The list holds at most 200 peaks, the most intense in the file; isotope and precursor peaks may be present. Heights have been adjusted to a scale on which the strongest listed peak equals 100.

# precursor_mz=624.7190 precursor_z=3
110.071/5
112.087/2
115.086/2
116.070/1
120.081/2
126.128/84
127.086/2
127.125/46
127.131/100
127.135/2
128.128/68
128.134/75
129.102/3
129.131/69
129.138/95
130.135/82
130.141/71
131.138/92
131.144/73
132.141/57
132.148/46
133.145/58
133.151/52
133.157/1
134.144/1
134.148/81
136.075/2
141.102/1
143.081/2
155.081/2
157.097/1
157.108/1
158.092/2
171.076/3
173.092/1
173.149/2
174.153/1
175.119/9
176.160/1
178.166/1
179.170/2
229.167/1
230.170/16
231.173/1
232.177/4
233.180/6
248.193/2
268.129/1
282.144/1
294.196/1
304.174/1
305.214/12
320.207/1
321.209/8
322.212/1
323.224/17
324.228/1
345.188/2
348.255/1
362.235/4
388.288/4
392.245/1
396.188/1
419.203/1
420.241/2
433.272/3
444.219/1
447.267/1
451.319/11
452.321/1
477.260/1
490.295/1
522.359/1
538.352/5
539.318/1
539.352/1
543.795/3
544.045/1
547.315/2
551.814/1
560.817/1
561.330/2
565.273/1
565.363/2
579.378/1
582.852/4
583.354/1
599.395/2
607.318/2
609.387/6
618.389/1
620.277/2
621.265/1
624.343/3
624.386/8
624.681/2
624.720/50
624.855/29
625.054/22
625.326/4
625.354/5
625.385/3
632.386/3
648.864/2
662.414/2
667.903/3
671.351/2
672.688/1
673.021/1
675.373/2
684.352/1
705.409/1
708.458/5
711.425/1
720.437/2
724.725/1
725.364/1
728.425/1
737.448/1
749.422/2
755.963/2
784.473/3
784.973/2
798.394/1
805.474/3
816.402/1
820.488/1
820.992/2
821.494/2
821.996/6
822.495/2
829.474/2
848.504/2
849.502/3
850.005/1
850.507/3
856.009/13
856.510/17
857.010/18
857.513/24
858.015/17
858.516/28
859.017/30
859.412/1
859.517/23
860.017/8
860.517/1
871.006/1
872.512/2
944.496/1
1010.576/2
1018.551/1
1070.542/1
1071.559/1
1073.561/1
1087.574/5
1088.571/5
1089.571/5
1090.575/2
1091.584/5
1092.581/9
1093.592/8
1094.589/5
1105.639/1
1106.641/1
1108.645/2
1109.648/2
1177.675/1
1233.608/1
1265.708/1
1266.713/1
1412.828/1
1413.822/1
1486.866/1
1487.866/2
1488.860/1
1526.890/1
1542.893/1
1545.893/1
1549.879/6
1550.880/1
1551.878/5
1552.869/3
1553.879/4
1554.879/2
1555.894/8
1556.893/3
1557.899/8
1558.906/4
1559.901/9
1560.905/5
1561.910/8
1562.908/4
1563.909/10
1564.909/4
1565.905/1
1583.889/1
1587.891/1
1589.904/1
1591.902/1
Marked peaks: 126.128 [tag reporter] | 127.125 [tag reporter] | 127.131 [tag reporter] | 127.135 [tag reporter] | 128.128 [tag reporter] | 128.134 [tag reporter] | 129.131 [tag reporter] | 129.138 [tag reporter] | 130.135 [tag reporter] | 130.141 [tag reporter] | 131.138 [tag reporter] | 131.144 [tag reporter] | 132.141 [tag reporter] | 132.148 [tag reporter] | 133.145 [tag reporter] | 133.151 [tag reporter] | 133.157 [tag reporter] | 134.144 [tag reporter] | 134.148 [tag reporter] | 305.214 [whole tag] | 362.235 [b1] | 433.272 [b2] | 451.319 [y1] | 452.321 [y1 M+1] | 490.295 [b3] | 538.352 [y2] | 539.352 [y2 M+1] | 547.315 [b4] | 582.852 [b7^2] | 583.354 [b7^2 M+1] | 599.395 [y6^2] | 609.387 [y3] | 624.720 [parent^3] | 625.054 [parent^3 M+1] | 625.385 [parent^3 M+2] | 632.386 [b8^2] | 667.903 [b9^2] | 675.373 [b5] | 708.458 [y4] | 711.425 [b10^2] | 720.437 [y9^2] | 755.963 [y10^2]
Best candidate: (+304.21)-GAGGQGK(+304.21)VASK(+304.21)
Estimated probability: 90%
Chemical formula: C63[13C]21H145N17[15N]6O23 | Calculated monoisotopic mass: 1871.1410 Da | Error: -3.1 ppm | Share of listed intensity explained: 69% | Bond coverage: 9 of 10 | Source protein: Filamin-A (FLNA, P21333) | Order not shown by the fragments: G6-K7

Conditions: Sample organism: Homo sapiens. The digesting enzyme was trypsin. Spectra from Orbitrap Exploris 480, fragmentation method HCD.